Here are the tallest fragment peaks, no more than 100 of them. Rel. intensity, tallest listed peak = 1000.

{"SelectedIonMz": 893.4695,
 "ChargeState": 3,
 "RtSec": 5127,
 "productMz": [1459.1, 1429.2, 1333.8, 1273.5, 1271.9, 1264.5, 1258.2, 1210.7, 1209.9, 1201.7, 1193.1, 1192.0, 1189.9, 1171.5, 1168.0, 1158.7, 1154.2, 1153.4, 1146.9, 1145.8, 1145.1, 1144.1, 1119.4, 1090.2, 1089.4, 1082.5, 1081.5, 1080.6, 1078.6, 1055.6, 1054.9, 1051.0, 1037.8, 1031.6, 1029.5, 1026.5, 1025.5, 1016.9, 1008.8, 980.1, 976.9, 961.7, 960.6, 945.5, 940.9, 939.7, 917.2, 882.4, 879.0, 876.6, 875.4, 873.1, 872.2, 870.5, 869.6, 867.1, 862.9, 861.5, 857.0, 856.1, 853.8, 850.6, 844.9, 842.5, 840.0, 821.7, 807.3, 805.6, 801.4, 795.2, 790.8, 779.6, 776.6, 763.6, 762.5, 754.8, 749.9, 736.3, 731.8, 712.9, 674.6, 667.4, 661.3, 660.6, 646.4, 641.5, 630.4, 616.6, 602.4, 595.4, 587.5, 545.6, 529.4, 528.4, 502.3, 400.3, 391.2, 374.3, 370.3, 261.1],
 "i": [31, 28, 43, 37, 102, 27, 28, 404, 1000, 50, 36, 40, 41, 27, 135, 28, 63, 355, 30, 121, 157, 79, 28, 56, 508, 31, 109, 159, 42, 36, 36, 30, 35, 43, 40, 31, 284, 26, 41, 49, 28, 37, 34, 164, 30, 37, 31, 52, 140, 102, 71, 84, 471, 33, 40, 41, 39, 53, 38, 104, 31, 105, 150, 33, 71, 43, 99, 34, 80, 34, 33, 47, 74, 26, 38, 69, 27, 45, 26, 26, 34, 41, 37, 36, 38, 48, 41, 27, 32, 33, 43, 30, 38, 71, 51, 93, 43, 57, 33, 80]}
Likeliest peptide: LM(+15.99)LQQC(+57.02)DSEVIYTVLDLIKPQR
Chance of being right: 0.99
Chemical formula: C117H196N30O37S2
Calculated monoisotopic mass: 2677.3819 Da
Share of listed intensity explained: 36%
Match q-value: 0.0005
Protein: Uncharacterized protein (25N14.160, Q586K1)
Organism: Trypanosoma brucei
Observed mass: 2677.387 Da
Residues whose order the peaks leave open: C6-E9, V10-L15, D16-L17, P20-R22
Identified fragments:
  261.1 b2
  374.3 b3
  400.3 y3
  502.3 b4
  528.4 y4
  630.4 b5
  641.5 y5
  779.6 y13++
  856.1 y21+++
  869.6 y7
  879.0 y15-NH3++ or y15-H2O++
  1025.5 y17++
  1089.4 y18++
  1153.4 y19++
  1209.9 y20++

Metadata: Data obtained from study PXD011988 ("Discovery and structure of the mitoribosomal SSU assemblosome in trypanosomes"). The sample was taken from Trypanosoma brucei brucei TREU927. Conditions of this sample: strain: TREU927; material: affinity-purified mitoribosomal small subunit assembly intermediate. Cleaved with trypsin. Source instrument: LTQ Orbitrap Elite. The fragment scans are low resolution (about ±0.5 m/z).